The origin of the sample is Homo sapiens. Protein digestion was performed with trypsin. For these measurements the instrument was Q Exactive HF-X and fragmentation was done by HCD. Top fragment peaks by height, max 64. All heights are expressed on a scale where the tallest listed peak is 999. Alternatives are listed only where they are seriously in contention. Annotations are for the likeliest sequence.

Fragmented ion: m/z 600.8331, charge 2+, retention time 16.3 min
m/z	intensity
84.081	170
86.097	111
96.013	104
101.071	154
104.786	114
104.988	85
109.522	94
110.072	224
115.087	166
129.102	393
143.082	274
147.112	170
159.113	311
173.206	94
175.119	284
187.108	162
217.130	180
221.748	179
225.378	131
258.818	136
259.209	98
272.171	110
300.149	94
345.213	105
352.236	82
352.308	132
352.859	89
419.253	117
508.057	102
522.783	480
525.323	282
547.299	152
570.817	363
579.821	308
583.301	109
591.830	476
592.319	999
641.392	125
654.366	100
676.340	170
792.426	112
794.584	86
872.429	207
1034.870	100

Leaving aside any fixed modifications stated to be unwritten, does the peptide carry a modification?
None.

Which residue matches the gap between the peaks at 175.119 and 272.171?
A gap of 97.052 fits proline (P), residue mass 97.053.

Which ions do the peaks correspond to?
175.119 is y1; 272.171 is y2; 525.323 is y4; 654.366 is y5; 547.299 is b4; 676.340 is b5; 591.830 is parent-18^2+; 592.319 is parent-17^2+; 84.081 is immonium K-17

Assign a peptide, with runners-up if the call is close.
KFRDEPRPR
How sure: very strong, 98%

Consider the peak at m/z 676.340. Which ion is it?
The peak at m/z 676.340 belongs to b5, i.e. the first 5 residues (KFRDE), charge 1+.